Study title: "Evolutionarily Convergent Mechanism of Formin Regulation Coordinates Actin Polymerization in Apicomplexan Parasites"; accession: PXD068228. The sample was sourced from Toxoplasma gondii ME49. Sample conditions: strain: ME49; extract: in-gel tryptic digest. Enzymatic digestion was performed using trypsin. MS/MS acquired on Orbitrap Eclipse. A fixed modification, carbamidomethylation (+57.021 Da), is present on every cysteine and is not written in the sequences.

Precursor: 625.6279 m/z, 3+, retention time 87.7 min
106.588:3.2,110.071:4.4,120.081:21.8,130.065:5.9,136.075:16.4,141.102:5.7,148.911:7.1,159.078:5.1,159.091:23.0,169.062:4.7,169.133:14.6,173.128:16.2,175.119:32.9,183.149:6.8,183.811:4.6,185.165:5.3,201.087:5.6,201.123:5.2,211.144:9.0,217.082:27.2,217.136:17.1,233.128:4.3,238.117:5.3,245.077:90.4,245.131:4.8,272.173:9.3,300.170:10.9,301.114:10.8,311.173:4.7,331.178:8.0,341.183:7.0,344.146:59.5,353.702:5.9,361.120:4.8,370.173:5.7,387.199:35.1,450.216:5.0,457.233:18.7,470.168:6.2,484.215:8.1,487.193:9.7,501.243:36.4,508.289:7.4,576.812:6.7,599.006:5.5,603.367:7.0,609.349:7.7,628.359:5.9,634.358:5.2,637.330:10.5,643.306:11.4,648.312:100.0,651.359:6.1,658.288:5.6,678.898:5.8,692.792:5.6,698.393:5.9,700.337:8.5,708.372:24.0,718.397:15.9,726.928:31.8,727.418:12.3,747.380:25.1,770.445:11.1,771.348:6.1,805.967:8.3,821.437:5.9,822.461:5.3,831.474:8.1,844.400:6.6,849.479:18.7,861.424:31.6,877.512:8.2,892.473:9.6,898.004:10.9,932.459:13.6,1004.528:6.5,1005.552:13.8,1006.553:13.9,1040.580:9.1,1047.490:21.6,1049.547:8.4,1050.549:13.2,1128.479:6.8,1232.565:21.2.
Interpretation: DEVLWGQDANVFNPDR
Est. probability: 0.99
PTMs: none
Mass error: +1.3 ppm
Intensity explained: 54%
Backbone bonds with an ion: 13 of 15
Protein match: Cytochrome p450 superfamily protein (TGME49_315770, S8EQL7)
Protein's organism: Toxoplasma gondii
Measured neutral mass: 1873.862 Da
Residues the ladder does not order: D1-E2, P14-D15
Peak labels: 648.31 y5, 245.08 b2, 344.15 b3, 501.24 y4, 387.20 y3, 175.12 y1, 861.42 y7, 217.08 a2, 747.38 y6, 159.09 immonium W, 120.08 immonium F, 1047.49 y9, 1232.57 y11, 457.23 b4, 932.46 y8, 643.31 b5, 300.17 int LW, 301.11 int GQD, 487.19 int WGQD, 700.34 b6, 484.22 y4-NH3, 844.40 y7-NH3, 370.17 y3-NH3